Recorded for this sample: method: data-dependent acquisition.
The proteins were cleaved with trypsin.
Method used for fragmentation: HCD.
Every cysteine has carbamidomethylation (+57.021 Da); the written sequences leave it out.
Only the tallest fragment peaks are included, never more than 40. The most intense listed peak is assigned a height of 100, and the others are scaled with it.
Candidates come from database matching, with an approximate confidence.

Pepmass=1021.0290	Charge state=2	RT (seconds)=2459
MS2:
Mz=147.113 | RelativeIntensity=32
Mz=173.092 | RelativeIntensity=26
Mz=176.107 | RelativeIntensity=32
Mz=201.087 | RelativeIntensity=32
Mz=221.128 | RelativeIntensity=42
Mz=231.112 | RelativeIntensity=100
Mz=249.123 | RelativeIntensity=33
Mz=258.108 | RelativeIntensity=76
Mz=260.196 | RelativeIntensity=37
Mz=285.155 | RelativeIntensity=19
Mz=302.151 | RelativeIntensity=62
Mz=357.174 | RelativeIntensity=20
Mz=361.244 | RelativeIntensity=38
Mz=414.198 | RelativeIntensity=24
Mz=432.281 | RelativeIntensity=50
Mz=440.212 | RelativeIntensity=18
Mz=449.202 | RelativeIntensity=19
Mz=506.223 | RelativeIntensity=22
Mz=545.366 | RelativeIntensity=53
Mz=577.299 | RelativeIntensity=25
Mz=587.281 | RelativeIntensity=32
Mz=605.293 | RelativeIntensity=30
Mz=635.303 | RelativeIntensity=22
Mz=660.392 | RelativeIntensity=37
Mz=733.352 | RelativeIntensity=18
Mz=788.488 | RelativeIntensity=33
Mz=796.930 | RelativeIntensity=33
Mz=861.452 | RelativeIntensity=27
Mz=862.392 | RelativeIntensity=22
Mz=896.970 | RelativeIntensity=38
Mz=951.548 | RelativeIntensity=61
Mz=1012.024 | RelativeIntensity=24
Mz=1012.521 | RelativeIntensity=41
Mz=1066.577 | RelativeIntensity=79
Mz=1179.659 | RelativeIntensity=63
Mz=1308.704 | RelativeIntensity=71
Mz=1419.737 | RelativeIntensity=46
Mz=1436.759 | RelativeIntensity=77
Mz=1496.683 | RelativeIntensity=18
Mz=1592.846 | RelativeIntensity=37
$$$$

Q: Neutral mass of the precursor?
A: Subtract 1.00728 from the m/z and multiply the result by 2: 2040.043 Da.

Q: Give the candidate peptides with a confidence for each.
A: FTAEGVQEIDYKDIATLK
Probability correct: 99%
Also possible: n/a

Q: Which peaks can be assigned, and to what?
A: 147.113: y1; 260.196: y2; 361.244: y3; 432.281: y4; 545.366: y5; 660.392: y6; 788.488: y7; 951.548: y8; 1066.577: y9; 1179.659: y10; 1308.704: y11; 1436.759: y12; 1592.846: y14; 796.930: y14(2+); 861.452: y15(2+); 896.970: y16(2+); 249.123: b2; 449.202: b4; 506.223: b5; 605.293: b6; 733.352: b7; 862.392: b8; 1496.683: b13; 1419.737: y12-17; 231.112: b2-18; 302.151: b3-18; 587.281: b6-18; 221.128: a2; 577.299: a6; 1012.024: precursor-18(2+); 1012.521: precursor-17(2+); 173.092: internal TA; 201.087: internal AE; 258.108: internal QE; 285.155: internal GVQ; 357.174: internal VQE; 414.198: internal EGVQ

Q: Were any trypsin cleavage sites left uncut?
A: Cleavage did not occur after K12; the total is 1.

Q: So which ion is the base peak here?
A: m/z 231.112 is labelled b2-18, which refers to the first 2 residues (FT), charge 1+ after loss of water.

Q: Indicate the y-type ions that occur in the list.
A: y1, y2, y3, y4, y5, y6, y7, y8, y9, y10, y11, y12, y14, y15 and y16.

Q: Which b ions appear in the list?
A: b2, b4, b5, b6, b7, b8 and b13.